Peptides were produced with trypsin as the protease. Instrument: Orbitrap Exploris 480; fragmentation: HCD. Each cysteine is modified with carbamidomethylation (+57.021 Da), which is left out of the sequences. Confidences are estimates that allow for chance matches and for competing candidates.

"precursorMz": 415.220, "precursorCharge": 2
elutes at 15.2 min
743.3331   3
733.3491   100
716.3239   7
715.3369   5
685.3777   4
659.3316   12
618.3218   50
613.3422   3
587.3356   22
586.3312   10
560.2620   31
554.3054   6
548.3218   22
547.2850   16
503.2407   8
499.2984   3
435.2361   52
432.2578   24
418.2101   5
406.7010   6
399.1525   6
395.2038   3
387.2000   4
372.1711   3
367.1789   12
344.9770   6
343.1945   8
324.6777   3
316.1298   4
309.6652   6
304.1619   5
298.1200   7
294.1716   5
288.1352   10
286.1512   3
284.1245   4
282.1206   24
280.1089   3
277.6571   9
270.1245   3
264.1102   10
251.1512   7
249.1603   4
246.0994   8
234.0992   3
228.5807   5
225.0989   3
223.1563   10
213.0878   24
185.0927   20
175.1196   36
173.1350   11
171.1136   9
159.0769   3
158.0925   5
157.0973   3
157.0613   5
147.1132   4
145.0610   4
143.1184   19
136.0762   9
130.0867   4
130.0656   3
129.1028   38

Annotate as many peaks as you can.
y(1)	175.1196
y(3)	435.2361
y(4)	548.3218
y(5)	685.3777
y(5)^2+	343.1945
b(2)	145.0610
b(3)	282.1206
b(4)	395.2038
y(1)-NH3	158.0925
y(3)-NH3	418.2101
b(3)-H2O	264.1102
immonium Y	136.0762

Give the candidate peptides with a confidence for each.
GSHIPYR (98%)

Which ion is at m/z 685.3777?
At m/z 685.3777: y(5), corresponding to the last 5 residues (HIPYR), charge 1+.

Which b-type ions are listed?
b2, b3 and b4.

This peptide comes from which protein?
snRNA-activating protein complex subunit 4 (SNAPC4, Q5SXM2), residues 367 to 373; it is shared, with other genes numbering 1.